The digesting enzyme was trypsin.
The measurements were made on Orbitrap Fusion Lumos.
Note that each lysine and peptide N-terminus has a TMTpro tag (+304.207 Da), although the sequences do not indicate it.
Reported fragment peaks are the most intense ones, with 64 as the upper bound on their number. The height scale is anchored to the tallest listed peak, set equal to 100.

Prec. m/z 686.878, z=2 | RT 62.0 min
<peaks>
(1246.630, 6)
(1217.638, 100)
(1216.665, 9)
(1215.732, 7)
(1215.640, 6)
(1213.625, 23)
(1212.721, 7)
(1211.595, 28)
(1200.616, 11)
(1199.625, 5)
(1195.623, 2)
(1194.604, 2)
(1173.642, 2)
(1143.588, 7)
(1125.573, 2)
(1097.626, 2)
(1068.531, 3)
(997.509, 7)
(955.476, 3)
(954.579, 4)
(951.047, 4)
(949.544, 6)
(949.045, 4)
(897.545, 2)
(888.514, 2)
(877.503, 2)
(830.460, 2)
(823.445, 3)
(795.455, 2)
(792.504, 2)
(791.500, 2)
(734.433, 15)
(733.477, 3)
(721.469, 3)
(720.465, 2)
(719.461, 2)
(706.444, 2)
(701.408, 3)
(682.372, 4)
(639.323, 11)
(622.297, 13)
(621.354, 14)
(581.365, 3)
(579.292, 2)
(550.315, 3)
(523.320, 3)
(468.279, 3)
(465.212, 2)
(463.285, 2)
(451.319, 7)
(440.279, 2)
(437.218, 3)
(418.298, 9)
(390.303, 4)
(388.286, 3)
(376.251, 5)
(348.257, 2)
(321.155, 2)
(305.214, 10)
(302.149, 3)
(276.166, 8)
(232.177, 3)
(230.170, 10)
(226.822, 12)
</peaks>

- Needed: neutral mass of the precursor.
  First m/z − 1.00728, then × 2: 1371.741 Da.

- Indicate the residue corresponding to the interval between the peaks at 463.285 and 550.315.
  The match is serine (S): gap 87.030, residue mass 87.032.

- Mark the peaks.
  639.323 is y5; 823.445 is y7 +AI; 997.509 is y9 +SS; 376.251 is b1 +A; 463.285 is b2 +S; 550.315 is b3 +S; 621.354 is b4 +A; 734.433 is b5 +I; 888.514 is b7 +PG; 321.155 is y2-17; 622.297 is y5-17; 348.257 is a1; 706.444 is a5; 305.214 is tag ion

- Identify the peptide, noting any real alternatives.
  1. ASSAIPGFYR [0.99]

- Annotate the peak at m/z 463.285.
  Peak at m/z 463.285, assigned b2: the first 2 residues (AS), charge 1+.

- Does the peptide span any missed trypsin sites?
  It has none.